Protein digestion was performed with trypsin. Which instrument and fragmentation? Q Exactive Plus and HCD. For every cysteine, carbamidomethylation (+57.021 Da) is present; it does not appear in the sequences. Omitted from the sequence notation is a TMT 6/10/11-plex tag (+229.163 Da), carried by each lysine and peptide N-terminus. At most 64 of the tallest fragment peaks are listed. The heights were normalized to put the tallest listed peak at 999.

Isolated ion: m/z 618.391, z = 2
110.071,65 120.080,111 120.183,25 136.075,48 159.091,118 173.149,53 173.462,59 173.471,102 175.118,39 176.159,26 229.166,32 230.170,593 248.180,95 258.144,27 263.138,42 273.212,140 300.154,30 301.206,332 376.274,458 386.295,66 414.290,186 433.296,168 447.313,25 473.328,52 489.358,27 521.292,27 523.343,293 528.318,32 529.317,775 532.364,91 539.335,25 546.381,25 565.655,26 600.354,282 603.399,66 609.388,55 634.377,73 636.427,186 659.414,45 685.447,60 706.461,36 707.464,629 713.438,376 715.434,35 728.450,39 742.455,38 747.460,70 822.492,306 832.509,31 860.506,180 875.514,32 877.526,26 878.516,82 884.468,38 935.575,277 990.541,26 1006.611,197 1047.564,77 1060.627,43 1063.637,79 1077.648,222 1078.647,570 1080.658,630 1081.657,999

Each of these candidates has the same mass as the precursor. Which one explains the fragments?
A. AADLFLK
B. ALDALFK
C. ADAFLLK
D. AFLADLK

(B)
Matched b and y ions per candidate: 7 for A, 12 for B, 5 for C and 5 for D.

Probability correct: 99%
Peak assignments: 376.274: y1, 523.343: y2, 636.427: y3, 707.464: y4, 822.492: y5, 935.575: y6, 301.206: b1, 414.290: b2, 529.317: b3, 600.354: b4, 713.438: b5, 860.506: b6, 273.212: a1, 386.295: a2, 685.447: a5, 832.509: a6, 609.388: precursor-H2O²⁺, 300.154: LDA internal, 120.080: imm. F, 230.170: cleaved tag